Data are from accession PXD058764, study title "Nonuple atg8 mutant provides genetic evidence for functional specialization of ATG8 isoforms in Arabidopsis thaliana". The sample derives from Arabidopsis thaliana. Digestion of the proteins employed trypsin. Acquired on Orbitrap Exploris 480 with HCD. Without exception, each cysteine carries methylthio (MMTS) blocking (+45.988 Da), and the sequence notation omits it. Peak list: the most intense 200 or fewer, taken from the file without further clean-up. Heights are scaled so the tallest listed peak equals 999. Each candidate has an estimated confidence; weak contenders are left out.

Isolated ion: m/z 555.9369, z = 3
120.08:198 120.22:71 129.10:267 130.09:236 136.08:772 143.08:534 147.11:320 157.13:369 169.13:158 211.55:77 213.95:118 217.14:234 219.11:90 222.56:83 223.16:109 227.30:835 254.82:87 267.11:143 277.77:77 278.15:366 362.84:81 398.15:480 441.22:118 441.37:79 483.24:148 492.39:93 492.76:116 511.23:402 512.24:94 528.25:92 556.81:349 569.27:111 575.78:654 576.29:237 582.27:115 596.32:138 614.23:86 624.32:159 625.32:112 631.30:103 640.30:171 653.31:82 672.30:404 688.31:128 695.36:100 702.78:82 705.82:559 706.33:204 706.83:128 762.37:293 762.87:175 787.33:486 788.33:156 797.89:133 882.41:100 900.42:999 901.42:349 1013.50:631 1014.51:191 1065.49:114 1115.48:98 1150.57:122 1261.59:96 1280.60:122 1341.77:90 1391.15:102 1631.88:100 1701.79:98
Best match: AAIMEHILDGSSYMK 99%
Mods: none
Formula: C72H116N18O23S2
Monoisotopic mass: 1664.7902 Da
Precursor mass error: -0.8 ppm
Cleavages seen: 13 of 14
Precursor neutral mass: 1664.789 Da
Order taken from the database: G10-S11
Explained peaks: [(129.10, "y1-H2O"), (130.09, "y1-NH3"), (136.08, "imm(Y)"), (143.08, "b2"), (147.11, "y1"), (278.15, "y2"), (398.15, "internal MEH"), (441.22, "y3"), (511.23, "internal IMEH"), (528.25, "y4"), (575.78, "y10^2+"), (576.29, "y10^2+ 13C"), (625.32, "a6"), (631.30, "y11-H2O^2+"), (640.30, "y11^2+"), (653.31, "b6"), (672.30, "y6"), (705.82, "y12^2+"), (706.33, "y12^2+ 13C"), (706.83, "y12^2+ 13C2"), (762.37, "y13^2+"), (762.87, "y13^2+ 13C"), (787.33, "y7"), (788.33, "y7 13C"), (797.89, "y14^2+"), (882.41, "y8-H2O"), (900.42, "y8"), (901.42, "y8 13C"), (1013.50, "y9"), (1014.51, "y9 13C"), (1150.57, "y10"), (1261.59, "y11-H2O")]